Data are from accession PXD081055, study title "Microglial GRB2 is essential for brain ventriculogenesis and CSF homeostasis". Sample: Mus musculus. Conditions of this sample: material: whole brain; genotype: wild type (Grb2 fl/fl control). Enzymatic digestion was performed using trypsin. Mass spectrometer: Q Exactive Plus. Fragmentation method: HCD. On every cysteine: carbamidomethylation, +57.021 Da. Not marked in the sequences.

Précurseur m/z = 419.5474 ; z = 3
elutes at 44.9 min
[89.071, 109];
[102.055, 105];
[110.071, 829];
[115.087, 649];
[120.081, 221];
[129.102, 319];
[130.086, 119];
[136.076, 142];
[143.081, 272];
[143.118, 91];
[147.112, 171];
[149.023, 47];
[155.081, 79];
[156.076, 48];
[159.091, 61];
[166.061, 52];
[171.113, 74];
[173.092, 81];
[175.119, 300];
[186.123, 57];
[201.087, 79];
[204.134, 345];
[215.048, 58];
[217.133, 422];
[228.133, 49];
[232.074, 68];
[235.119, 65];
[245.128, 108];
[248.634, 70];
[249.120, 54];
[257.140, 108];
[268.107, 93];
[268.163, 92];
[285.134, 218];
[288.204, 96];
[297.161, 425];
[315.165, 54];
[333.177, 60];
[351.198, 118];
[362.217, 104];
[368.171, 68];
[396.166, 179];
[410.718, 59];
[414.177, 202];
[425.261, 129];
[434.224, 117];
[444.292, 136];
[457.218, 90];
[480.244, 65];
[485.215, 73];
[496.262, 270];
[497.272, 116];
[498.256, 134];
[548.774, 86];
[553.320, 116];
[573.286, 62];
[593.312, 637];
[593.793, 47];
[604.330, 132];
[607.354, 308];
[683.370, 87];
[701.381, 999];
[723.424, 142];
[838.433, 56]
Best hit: AAEFHPGLTEGK (near certain)
Mods: none | Elemental formula: C56H85N15O18 | Monoisotopic mass: 1255.6197 Da | Explained intensity: 58% | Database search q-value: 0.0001 | Order not fixed by the main ion series: E3-F4, G7-L8
Assigned peaks:
ion	m/z
E immonium	102.055
H immonium	110.071
a2	115.087
F immonium	120.081
y1-H2O	129.102
y1-NH3	130.086
b2	143.081
GL-CO internal	143.118
y1	147.112
PG internal	155.081
GL internal	171.113
AE-CO internal	173.092
y2-H2O	186.123
AE internal	201.087
y2	204.134
HP internal	235.119
FH-CO internal	257.140
PGL internal	268.163
FH internal	285.134
y3-H2O	315.165
y3	333.177
y7++	351.198
EFH-H2O internal	396.166
y8-H2O++	410.718
EFH internal	414.177
y4	434.224
AEFH internal	485.215
PGLTE internal	498.256
y10-H2O++	548.774
y6	604.330
y7-H2O	683.370
y7	701.381
y8	838.433